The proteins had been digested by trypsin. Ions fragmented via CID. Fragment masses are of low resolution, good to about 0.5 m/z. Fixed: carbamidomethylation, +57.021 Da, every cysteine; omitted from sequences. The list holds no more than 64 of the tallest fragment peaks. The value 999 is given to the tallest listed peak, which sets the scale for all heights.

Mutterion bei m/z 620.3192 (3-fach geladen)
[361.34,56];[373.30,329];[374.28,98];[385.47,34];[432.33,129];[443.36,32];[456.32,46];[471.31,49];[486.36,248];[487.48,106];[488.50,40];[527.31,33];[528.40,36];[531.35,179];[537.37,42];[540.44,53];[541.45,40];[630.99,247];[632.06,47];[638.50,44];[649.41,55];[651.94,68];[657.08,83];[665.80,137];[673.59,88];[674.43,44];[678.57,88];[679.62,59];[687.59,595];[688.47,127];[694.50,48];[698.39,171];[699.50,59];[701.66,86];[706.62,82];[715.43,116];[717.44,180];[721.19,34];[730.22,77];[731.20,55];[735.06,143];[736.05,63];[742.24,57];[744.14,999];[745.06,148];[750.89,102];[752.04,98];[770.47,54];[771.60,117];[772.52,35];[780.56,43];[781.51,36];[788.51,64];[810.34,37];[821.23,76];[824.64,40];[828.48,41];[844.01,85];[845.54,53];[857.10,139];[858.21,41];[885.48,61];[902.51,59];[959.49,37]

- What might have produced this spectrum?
  ARLDQWDEM[Oxidation]VLLPEK (prob. 0.99)

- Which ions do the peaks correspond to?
  y3 = 373.30, y3 iso1 = 374.28, b7^2 = 443.36, b4 = 456.32, y4 = 486.36, y4 iso1 = 487.48, b10^2 = 630.99, y10^2 = 638.50, b11-H2O^2 = 678.57, b11^2 = 687.59, y6 = 698.39, y6 iso1 = 699.50, b12-H2O^2 = 735.06, b12^2 = 744.14, b6 = 770.47, y7 = 845.54, b14^2 = 857.10, b7 = 885.48

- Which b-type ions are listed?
  b4, b6, b7, b10, b11, b12 and b14.

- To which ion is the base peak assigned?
  The peak at m/z 744.14 is assigned to b12^2, which represents the first 12 residues (ARLDQWDEMVLL), charge 2+.

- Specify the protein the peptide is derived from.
  6-carboxy-5,6,7,8-tetrahydropterin synthase (Bd1864, Q6MLZ0, Bdellovibrio bacteriovorus), residues 63 to 77.